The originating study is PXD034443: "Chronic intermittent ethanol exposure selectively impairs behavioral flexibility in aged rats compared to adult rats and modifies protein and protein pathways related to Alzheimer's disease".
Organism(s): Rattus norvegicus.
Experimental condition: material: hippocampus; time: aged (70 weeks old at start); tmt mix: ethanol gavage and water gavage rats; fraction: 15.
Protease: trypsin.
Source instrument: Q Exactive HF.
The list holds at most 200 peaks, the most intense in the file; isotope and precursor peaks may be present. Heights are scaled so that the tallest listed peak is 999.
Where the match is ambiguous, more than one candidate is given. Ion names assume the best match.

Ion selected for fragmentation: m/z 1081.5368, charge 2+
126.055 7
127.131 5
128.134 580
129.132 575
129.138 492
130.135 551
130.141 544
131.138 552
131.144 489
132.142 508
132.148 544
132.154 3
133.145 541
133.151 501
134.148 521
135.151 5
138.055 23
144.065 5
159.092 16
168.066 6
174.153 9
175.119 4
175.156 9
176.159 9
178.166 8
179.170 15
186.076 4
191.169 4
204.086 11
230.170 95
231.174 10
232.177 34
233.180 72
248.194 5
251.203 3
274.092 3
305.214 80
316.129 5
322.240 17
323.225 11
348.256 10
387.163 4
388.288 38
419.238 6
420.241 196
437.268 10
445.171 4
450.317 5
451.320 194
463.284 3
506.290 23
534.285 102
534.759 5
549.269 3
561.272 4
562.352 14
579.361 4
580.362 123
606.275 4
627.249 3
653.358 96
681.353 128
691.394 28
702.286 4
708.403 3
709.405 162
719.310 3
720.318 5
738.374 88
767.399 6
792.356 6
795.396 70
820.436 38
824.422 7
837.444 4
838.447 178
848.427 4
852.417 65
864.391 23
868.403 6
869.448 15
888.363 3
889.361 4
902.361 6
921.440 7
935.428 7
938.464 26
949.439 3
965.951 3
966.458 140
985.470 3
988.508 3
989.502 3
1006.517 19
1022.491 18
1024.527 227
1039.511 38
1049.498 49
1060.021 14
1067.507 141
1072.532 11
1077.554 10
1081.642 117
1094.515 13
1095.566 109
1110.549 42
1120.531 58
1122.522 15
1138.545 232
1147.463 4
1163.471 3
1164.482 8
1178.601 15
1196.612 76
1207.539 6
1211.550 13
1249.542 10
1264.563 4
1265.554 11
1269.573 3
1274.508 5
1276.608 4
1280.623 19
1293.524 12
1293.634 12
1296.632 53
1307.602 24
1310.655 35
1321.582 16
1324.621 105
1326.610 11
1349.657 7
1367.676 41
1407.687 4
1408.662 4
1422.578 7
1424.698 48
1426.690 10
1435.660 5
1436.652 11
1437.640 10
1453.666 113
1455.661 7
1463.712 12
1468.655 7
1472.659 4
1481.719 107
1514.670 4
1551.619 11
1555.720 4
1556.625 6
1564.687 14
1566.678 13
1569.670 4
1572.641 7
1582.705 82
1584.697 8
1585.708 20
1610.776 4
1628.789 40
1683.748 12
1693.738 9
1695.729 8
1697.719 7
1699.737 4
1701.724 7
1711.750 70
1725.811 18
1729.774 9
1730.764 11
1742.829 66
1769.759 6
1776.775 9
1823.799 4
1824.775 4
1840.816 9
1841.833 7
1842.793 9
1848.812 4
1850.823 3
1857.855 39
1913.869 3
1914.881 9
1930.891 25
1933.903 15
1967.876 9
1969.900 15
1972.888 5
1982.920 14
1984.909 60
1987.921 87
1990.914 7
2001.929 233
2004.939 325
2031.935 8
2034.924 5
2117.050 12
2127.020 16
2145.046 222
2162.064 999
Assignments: 451.32 (y1 +K[TMTpro]), 580.36 (y2 +E), 709.41 (y3 +E), 838.45 (y4 +E), 1024.53 (y5 +W), 1095.57 (y6 +A), 1196.61 (y7 +T), 1310.66 (y8 +N), 1367.68 (y9 +G), 1424.70 (y10 +G), 1481.72 (y11 +G), 1628.79 (y12 +F), 1742.83 (y13 +N), 420.24 (b1 +[TMTpro]-D), 534.29 (b2 +N), 681.35 (b3 +F), 738.37 (b4 +G), 795.40 (b5 +G), 852.42 (b6 +G), 966.46 (b7 +N), 1067.51 (b8 +T), 1138.55 (b9 +A), 1324.62 (b10 +W), 1453.67 (b11 +E), 1582.71 (b12 +E), 1711.75 (b13 +E), 562.35 (y2-H2O), 691.39 (y3-H2O), 820.44 (y4-H2O), 1006.52 (y5-H2O), 1077.55 (y6-H2O), 1178.60 (y7-H2O), 1293.63 (y8-NH3), 1349.66 (y9-H2O), 1463.71 (y11-H2O), 1610.78 (y12-H2O), 1725.81 (y13-NH3), 949.44 (b7-NH3), 1049.50 (b8-H2O), 1120.53 (b9-H2O), 1307.60 (b10-NH3), 1435.66 (b11-H2O), 1436.65 (b11-NH3), 1564.69 (b12-H2O), 1693.74 (b13-H2O), 506.29 (a2), 653.36 (a3), 767.40 (a5), 824.42 (a6), 938.46 (a7), 1039.51 (a8), 1110.55 (a9), 1296.63 (a10), 1683.75 (a13), 1072.53 (parent-H2O²⁺), 2162.06 (parent), 316.13 (int. WE), 387.16 (int. AWE), 445.17 (int. WEE), 159.09 (Imm-W), 305.21 (intact tag), 127.13 (tag reporter), 128.13 (tag reporter), 129.13 (tag reporter), 129.14 (tag reporter), 130.14 (tag reporter), 130.14 (tag reporter), 131.14 (tag reporter), 131.14 (tag reporter), 132.14 (tag reporter), 132.15 (tag reporter), 132.15 (tag reporter), 133.15 (tag reporter), 133.15 (tag reporter), 134.15 (tag reporter), 135.15 (tag reporter)
What it could be:
1. [TMTpro]-DNFGGGNTAWEEEK[TMTpro], probability 99%
Elemental formula: C82[13C]14H142N20[15N]4O32 | Matched intensity: 83% | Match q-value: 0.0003 | Protein match: Protein disulfide isomerase Creld1 (Creld1, Q4V7F2) | Taxon: Rattus norvegicus | Neutral mass: 2161.059 Da